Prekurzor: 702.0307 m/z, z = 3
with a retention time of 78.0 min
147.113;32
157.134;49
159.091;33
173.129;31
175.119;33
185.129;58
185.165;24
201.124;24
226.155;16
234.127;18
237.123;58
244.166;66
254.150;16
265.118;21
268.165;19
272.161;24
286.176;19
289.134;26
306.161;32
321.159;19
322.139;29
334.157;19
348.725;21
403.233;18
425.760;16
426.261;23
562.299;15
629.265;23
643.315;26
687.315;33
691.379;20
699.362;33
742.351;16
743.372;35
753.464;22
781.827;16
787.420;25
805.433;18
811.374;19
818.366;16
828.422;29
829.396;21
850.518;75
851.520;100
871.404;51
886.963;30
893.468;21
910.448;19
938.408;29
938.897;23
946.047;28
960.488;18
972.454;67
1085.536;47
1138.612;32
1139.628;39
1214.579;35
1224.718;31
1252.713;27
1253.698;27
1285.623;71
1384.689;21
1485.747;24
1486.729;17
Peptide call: LATYGITVAELTGDHQLC(+71.04)K, probability 90%
Modified residues: propionamide on C18
Chemical formula: C92H150N24O30S
Monoisotopic mass: 2103.0670 Da
Precursor mass error: +1.5 ppm
Cleavages seen: 14 of 18
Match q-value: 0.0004
Taxon: Homo sapiens
Observed mass: 2103.070 Da
Residues whose order the peaks leave open: L1-A2, G5-I6, G13-D14, Q16-L17
Fragment matches: y(1)+ = 147.113; a(2)+ = 157.134; b(2)+ = 185.129; internal-GIT-H2O = 254.150; b(3)-H2O+ = 268.165; internal-GIT = 272.161; b(3)+ = 286.176; y(2)+ = 321.159; internal-TYG = 322.139; y(4)+ = 562.299; y(11)++ = 643.315; y(5)+ = 699.362; y(13)++ = 743.372; y(15)++ = 828.422; y(7)+ = 871.404; y(17)++ = 960.488; y(8)+ = 972.454; y(9)+ = 1085.536; y(10)+ = 1214.579; y(11)+ = 1285.623; y(12)+ = 1384.689; y(13)+ = 1485.747

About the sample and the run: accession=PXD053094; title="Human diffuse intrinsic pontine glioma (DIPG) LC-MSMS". Sample: Homo sapiens. Sample details: material: anti-Flag immunoprecipitate from whole-cell lysate; extract: Flag affinity pull-down, SDS-PAGE gel bands. Enzymatic digestion was performed using trypsin. The peptide ions were fragmented by HCD; the mass spectrometer was Q Exactive HF.